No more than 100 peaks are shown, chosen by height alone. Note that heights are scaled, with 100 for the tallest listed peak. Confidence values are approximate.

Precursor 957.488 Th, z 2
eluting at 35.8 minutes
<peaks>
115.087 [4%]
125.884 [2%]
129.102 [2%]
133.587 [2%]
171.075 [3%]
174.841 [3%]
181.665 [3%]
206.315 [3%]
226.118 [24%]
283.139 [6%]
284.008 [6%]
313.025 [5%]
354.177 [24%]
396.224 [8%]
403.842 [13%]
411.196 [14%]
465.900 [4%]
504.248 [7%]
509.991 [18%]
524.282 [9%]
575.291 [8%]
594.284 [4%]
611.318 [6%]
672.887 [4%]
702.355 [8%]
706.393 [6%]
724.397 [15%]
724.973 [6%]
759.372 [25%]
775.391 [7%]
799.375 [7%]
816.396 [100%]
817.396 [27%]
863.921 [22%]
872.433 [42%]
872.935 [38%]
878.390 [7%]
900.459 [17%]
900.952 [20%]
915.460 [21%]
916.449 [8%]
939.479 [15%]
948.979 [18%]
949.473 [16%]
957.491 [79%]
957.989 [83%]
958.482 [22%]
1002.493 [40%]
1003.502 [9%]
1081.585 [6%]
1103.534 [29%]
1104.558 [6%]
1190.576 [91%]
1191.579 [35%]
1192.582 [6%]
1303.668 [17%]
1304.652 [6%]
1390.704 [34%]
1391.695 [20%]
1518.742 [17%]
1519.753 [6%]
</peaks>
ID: IGPQQSISTSVGPSASQRN (confident, 99%)
Modifications: none | Molecular formula: C78H132N26O30 | Protein: Ras-related protein Rab-2B (RAB2B, Q8WUD1) | Neutral mass: 1912.961 Da | Order not shown by the fragments: I1-G2, P3-Q4, P13-S14, S16-N19
What each peak is: internal PQ 226.118 | internal GPQ 283.139 | internal PQQ 354.177 | b4 396.224 | internal GPQQ 411.196 | y4 504.248 | b5 524.282 | y5 575.291 | b6-NH3 594.284 | b6 611.318 | b7-H2O 706.393 | b7 724.397 | y7 759.372 | y8-NH3 799.375 | y8 816.396 | y8 13C 817.396 | y17-NH3^2 863.921 | y17^2 872.433 | y17^2 13C 872.935 | y9 915.460 | parent-NH3^2 948.979 | parent-NH3^2 13C 949.473 | parent^2 957.491 | parent^2 13C 957.989 | y10 1002.493 | y10 13C 1003.502 | y11 1103.534 | y12 1190.576 | y12 13C 1191.579 | y12 13C2 1192.582 | y13 1303.668 | y14 1390.704 | y15 1518.742 | y15 13C 1519.753

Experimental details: Organism of origin: Homo sapiens. The method of fragmentation was HCD.